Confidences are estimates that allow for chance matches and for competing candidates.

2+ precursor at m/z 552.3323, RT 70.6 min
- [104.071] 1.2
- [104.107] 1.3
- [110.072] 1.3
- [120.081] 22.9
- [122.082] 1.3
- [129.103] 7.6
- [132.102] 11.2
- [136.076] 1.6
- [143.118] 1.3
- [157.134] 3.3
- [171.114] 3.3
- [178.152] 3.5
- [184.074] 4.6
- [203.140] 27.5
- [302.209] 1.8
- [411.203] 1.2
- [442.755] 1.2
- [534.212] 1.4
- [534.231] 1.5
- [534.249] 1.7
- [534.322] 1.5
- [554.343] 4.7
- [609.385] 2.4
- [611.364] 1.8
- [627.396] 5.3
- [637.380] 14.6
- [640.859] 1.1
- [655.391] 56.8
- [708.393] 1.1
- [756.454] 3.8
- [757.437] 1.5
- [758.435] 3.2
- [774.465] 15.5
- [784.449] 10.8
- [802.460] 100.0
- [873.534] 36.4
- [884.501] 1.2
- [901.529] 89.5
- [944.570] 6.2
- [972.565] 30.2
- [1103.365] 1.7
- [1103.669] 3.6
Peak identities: {"b7": 802.460, "b8": 901.529, "b6": 655.391, "a8": 873.534, "b9": 972.565, "y2": 203.140, "Imm-F": 120.081, "a7": 774.465, "b6-H2O": 637.380, "y1": 132.102, "b7-H2O": 784.449, "a9": 944.570, "a6": 627.396, "b5": 554.343, "precursor": 1103.669, "int. LG": 171.114, "y3": 302.209, "int. LG-CO": 143.118, "b8-NH3++": 442.755, "b8-NH3": 884.501}
Candidate: RLLGNTFVAL, 0.99
Chemical formula: C51H86N14O13; Calculated mass: 1102.6499 Da; Error: +0.2 ppm; Intensity explained: 90%; Bonds covered: 5 of 9; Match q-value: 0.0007; Order not fixed by the main ion series: R1-N5

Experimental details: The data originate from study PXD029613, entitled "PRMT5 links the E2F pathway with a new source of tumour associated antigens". Sampled organism(s): Homo sapiens. The sample: strain: HCT116; material: colon cancer cells. The peptides under study were measured in the absence of a protease digestion step. Mass spectrometer: Orbitrap Fusion Lumos.